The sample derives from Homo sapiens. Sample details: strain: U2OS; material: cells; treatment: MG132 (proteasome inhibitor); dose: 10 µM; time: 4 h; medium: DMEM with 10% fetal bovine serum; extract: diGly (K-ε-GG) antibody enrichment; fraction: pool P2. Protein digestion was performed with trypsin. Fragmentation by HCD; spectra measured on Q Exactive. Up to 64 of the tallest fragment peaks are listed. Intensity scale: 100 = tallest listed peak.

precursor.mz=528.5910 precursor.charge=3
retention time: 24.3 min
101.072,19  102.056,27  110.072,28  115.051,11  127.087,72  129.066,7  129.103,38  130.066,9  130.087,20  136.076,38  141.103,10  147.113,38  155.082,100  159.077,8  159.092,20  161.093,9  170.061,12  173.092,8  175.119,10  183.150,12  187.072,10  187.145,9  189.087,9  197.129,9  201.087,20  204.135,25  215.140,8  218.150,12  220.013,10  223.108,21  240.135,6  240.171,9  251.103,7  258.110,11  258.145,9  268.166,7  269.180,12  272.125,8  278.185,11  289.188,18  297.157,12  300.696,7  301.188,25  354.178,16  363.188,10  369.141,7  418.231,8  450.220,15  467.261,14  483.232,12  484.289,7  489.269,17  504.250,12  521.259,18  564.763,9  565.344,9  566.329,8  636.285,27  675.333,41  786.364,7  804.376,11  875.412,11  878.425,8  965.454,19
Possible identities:
* GPITSYSK[+114.0429]DASSEK: 0.99
Chemical formula: C66H106N18O27; Calculated monoisotopic mass: 1582.7475 Da; Cleavages seen: 10 of 13; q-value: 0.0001; Organism: Homo sapiens; Neutral mass: 1582.751 Da; Residues whose order the peaks leave open: G1-P2, T4-S5, S12-E13
Matched peaks: 155.082 b2, 127.087 a2, 129.103 y1-H2O, 147.113 y1, 136.076 immonium Y, 636.285 y6, 102.056 immonium E, 223.108 int(SY-CO), 130.087 y1-NH3, 965.454 y8, 521.259 y5, 450.220 y4, 483.232 y8++, 187.072 int(DA), 363.188 y3, 187.145 int(IT-CO), 240.171 a3, 564.763 y9++, 161.093 int(TS-CO), 189.087 int(TS), 197.129 int(IT-H2O), 258.145 y2-H2O, 173.092 y3-H2O++, 215.140 int(IT), 159.077 int(AS), 878.425 y7, 251.103 int(SY), 268.166 b3